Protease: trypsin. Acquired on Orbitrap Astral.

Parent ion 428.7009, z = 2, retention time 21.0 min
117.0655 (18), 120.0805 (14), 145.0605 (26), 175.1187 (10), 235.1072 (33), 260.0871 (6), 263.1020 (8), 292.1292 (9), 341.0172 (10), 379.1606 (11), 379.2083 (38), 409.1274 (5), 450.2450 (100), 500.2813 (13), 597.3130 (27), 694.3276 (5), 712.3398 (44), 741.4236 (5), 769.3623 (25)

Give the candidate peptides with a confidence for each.
SGN[Deamidated]FAGFR (confident, 99%)

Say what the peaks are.
175.1187 is y1, 379.2083 is y3, 450.2450 is y4, 597.3130 is y5, 712.3398 is y6, 769.3623 is y7, 145.0605 is b2, 260.0871 is b3, 117.0655 is a2, 235.1072 is int N[Deamidated]F-28, 263.1020 is int N[Deamidated]F, 120.0805 is F immonium

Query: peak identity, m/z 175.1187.
m/z 175.1187 represents y1, namely the last residue (R), charge 1+.